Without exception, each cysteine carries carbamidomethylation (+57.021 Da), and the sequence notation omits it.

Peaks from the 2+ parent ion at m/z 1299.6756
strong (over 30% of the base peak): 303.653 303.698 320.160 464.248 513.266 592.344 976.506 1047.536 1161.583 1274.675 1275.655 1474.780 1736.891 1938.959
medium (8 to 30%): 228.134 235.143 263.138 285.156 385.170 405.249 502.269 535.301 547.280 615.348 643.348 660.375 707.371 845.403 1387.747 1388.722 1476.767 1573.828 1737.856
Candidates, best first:
#1 YVGLNLSDYVSIINAPTADKPYGK (99%)
Molecular formula: C119H184N28O37 | Intensity explained: 77% | Bond coverage: 15 of 23 | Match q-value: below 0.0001 | Protein: Aminopeptidase (pepC, A0AAX1K125) | Position in protein: 251-274 | Species: Streptococcus mutans | Measured neutral mass: 2597.337 Da | Order not shown by the fragments: Y1-V2, L4-N5, S7-D8, P16-A18, P21-K24
Peak identities:
228.134: internal LN
235.143: a2
263.138: b2
285.156: internal GLN
320.160: b3
385.170: internal PTAD
464.248: y4
513.266: internal PTADK
547.280: b5
592.344: y5
643.348: b6-NH3
660.375: b6
707.371: y6
845.403: b8-NH3
976.506: y9
1047.536: y10
1161.583: y11
1274.675: y12
1387.747: y13
1474.780: y14
1573.828: y15
1736.891: y16
1938.959: y18

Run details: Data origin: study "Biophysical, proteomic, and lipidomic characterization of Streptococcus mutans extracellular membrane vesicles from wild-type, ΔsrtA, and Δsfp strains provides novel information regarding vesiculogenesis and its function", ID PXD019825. The analysed material came from Streptococcus mutans serotype C. Bligh and Dyer protein extraction, trypsin/Lys-C digestion, nanoLC on C18 with a 260 min gradient, Q Exactive HF Orbitrap, label-free, data-dependent acquisition. Sample conditions: material: cytoplasmic membrane; medium: Terleckyj defined medium; genotype: wild type. Proteins were subjected to digestion with trypsin. Analysis was carried out on Q Exactive HF.